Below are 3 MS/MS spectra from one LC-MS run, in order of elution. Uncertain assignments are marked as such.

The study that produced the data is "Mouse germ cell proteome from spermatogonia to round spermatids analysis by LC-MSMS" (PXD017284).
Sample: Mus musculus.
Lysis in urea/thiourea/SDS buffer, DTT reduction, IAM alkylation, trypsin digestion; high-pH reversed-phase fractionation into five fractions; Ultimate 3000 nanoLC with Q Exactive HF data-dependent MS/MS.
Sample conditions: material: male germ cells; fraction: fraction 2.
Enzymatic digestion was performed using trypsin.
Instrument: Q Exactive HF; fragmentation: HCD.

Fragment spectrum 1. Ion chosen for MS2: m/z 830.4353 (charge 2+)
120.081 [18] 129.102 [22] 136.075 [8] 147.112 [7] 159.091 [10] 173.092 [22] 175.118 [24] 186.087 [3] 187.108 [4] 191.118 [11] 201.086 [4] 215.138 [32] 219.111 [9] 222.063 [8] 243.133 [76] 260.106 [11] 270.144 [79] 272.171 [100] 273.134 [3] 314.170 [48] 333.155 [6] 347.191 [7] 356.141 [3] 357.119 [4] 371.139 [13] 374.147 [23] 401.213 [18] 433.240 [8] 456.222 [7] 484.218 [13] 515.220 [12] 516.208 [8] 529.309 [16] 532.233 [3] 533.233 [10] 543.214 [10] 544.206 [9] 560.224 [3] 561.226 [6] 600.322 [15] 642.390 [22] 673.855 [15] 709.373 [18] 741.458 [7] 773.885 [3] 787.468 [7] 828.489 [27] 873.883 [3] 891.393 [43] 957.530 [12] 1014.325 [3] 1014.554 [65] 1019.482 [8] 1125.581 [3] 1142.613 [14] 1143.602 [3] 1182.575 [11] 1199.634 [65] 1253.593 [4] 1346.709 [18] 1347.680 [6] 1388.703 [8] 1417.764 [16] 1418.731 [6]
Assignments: y(1) +R = 175.118, y(2) +P = 272.171, y(3) +E = 401.213, y(4) +K = 529.309, y(5) +L = 642.390, y(6) +V = 741.458, y(7) +S = 828.489, y(8) +E = 957.530, y(9) +G = 1014.554, y(10) +Q = 1142.613, y(11) +G = 1199.634, y(11)++ = 600.322, y(12) +F = 1346.709, y(12)++ = 673.855, y(13)++ +A = 709.373, b(2) +LE = 243.133, b(3) +A = 314.170, b(13) = 1388.703, y(10)-NH3 = 1125.581, a(2) = 215.138, int. EA-CO = 173.092, int. GQ = 186.087, int. SV = 187.108, int. AF-CO = 191.118, int. EA = 201.086, int. AF = 219.111, int. FGQ = 333.155, Imm-F = 120.081
Top hit: LEAFGQGESVLKEPR
Confidence: 99%
Monoisotopic mass: 1658.8628 Da
Cleavages seen: 13 of 14
Taxon: Mus musculus

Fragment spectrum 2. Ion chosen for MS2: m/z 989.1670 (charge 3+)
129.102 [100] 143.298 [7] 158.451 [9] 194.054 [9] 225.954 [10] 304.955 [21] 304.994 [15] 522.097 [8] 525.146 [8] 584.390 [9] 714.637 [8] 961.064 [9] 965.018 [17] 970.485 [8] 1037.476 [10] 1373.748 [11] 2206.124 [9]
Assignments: y(13) = 1373.748, y(19)++ = 965.018, b(9) = 1037.476, y(1)-H2O = 129.102
Top hit: KYSEVDDSLPSGGEKPSKNETGLLSSIK
Confidence: 60%

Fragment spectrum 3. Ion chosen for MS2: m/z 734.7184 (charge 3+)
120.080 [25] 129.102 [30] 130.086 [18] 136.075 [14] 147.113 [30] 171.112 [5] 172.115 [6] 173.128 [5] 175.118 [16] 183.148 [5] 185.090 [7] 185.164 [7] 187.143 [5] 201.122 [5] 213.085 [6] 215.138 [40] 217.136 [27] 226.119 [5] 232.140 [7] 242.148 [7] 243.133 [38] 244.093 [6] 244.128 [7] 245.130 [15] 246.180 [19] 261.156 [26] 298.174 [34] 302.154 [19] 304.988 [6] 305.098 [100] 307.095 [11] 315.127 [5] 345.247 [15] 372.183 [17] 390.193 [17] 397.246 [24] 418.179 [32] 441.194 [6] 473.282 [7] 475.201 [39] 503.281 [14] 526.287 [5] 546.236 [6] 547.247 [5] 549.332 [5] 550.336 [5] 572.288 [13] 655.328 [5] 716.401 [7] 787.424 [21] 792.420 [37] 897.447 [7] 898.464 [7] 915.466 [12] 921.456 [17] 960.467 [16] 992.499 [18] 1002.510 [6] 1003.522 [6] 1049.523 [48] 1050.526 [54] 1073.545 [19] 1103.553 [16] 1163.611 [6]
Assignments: y(1) +K = 147.113, y(2) +N = 261.156, y(3) +E = 390.193, y(4) +L = 503.281, y(7) +GNI = 787.424, y(9) +SQ = 1002.510, y(10) +T = 1103.553, b(2) +LE = 243.133, b(3) +E = 372.183, b(5) +SL = 572.288, b(8) +LET = 915.466, y(1)-H2O = 129.102, y(1)-NH3 = 130.086, y(2)-NH3 = 244.128, y(8)-NH3 = 898.464, b(4)-H2O = 441.194, b(8)-H2O = 897.447, a(2) = 215.138
Top hit: LEESLLETLATSQGNILENK
Confidence: 99%
Monoisotopic mass: 2201.1427 Da
Cleavages seen: 11 of 19
Taxon: Mus musculus